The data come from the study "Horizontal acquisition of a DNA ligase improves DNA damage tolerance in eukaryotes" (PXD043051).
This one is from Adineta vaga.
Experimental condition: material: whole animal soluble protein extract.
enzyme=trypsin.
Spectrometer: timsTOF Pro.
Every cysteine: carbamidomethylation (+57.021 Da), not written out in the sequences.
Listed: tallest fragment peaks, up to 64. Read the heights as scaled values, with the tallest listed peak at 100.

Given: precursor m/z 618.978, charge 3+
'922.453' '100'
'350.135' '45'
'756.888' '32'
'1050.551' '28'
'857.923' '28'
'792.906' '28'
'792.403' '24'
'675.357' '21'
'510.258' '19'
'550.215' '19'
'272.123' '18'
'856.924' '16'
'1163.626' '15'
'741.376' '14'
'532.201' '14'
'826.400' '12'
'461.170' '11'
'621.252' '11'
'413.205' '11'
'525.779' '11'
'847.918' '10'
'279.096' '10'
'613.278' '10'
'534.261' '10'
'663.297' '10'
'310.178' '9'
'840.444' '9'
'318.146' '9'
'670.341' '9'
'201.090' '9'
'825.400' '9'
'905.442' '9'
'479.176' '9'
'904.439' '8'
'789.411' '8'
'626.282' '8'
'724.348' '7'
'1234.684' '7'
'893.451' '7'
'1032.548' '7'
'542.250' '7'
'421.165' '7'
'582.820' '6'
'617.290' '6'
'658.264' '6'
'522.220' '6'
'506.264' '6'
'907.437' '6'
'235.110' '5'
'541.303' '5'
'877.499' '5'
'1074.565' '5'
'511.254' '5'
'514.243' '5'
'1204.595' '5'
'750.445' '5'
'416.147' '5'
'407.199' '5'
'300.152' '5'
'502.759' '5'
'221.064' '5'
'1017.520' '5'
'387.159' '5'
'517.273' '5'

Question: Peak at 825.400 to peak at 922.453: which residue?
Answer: Difference 97.053, in line with proline (P) (residue mass 97.053).

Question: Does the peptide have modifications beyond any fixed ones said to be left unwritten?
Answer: No reportable modification.

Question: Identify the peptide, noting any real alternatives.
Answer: AAEAYDAIKPTVDEAYK
Estimated probability: 99%

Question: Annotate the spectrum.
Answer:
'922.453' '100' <y8+>
'350.135' '45' <int AYD>
'756.888' '32' <y13++>
'1050.551' '28' <y9+>
'857.923' '28' <?>
'792.906' '28' <y14++ 13C>
'792.403' '24' <y14++>
'675.357' '21' <y12++>
'510.258' '19' <y4+>
'550.215' '19' <?>
'272.123' '18' <b3+>
'856.924' '16' <y15++>
'1163.626' '15' <y10+>
'741.376' '14' <?>
'532.201' '14' <?>
'826.400' '12' <?>
'461.170' '11' <?>
'621.252' '11' <b6+>
'413.205' '11' <y7++>
'525.779' '11' <y9++>
'847.918' '10' <y15-H2O++>
'279.096' '10' <int YD>
'613.278' '10' <?>
'534.261' '10' <?>
'663.297' '10' <?>
'310.178' '9' <y2+>
'840.444' '9' <?>
'318.146' '9' <?>
'670.341' '9' <?>
'201.090' '9' <int AE>
'825.400' '9' <y7+>
'905.442' '9' <y8-H2O+ 13C>
'479.176' '9' <int EAYD>
'904.439' '8' <y8-H2O+>
'789.411' '8' <?>
'626.282' '8' <?>
'724.348' '7' <y6+>
'1234.684' '7' <y11+>
'893.451' '7' <?>
'1032.548' '7' <y9-H2O+>
'542.250' '7' <int PTVDE>
'421.165' '7' <?>
'582.820' '6' <?>
'617.290' '6' <?>
'658.264' '6' <?>
'522.220' '6' <?>
'506.264' '6' <?>
'907.437' '6' <?>
'235.110' '5' <int AY>
'541.303' '5' <?>
'877.499' '5' <?>
'1074.565' '5' <?>
'511.254' '5' <?>
'514.243' '5' <?>
'1204.595' '5' <?>
'750.445' '5' <?>
'416.147' '5' <?>
'407.199' '5' <?>
'300.152' '5' <?>
'502.759' '5' <?>
'221.064' '5' <?>
'1017.520' '5' <?>
'387.159' '5' <?>
'517.273' '5' <?>

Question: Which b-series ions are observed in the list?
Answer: b3 and b6.

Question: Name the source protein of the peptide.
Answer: Lea-1B' (D4NWG0), residues 175 to 191 (not unique: other genes encoding it, 1).

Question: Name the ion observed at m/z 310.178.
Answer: What appears at m/z 310.178 is y2+, namely the last 2 residues (YK), charge 1+.

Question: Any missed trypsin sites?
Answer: None.